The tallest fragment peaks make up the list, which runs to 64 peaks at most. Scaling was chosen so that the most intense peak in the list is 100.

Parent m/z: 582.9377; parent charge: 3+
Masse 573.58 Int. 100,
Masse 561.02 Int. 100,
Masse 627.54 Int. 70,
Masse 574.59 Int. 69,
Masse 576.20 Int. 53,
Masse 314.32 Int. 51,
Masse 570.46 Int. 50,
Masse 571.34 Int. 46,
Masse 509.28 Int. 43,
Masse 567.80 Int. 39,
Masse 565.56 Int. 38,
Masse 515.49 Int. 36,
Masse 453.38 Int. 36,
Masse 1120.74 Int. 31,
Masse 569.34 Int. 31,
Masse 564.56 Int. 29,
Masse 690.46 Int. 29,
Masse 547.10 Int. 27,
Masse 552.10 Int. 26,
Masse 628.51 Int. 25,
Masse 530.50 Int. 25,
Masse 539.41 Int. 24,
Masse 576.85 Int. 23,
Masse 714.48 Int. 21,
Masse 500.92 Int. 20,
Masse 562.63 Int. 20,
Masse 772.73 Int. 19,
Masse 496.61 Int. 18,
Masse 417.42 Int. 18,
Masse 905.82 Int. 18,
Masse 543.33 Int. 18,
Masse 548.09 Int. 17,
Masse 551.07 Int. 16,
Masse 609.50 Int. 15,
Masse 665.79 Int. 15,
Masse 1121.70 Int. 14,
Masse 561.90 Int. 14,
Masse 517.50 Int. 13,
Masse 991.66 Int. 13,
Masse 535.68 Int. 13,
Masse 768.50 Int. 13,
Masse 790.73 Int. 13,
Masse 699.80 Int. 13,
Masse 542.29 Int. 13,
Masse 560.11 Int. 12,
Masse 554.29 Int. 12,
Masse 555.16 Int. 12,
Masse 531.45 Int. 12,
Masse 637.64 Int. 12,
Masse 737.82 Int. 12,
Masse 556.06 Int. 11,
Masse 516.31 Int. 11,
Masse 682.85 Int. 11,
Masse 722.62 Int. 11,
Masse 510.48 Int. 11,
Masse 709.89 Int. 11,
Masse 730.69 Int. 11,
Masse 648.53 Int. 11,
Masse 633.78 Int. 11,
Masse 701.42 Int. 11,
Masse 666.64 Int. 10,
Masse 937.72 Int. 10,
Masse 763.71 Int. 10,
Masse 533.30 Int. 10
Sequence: TYHMVDEDEPILER 99%
Formula: C75H115N19O27S; Calculated mass: 1745.7931 Da; Error: -1.0 ppm; Explained intensity: 28%; Precursor neutral mass: 1745.791 Da
Peak assignments: {"y_5++": 314.32, "y_3+": 417.42, "b_8++": 496.61, "y_8++": 500.92, "y_4+": 530.50, "b_4+": 533.30, "b_9++": 561.02, "b_10++ or y_5-H2O+": 609.50, "y_5+": 627.54, "y_5+ isotope": 628.51, "b_11++": 665.79, "b_12++": 722.62, "b_8+": 991.66, "b_9+": 1120.74, "b_9+ isotope": 1121.70}

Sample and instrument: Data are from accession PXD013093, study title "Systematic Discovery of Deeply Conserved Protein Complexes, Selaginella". Species of origin: Selaginella moellendorffii. Conditions of this sample: run type: fraction series; material: green tissue; extract: native protein extract, size exclusion chromatography; fraction: SEC fraction 23. Digest: trypsin. The instrument used was Orbitrap Fusion Lumos. Expect fragment mass errors of up to 0.5 m/z.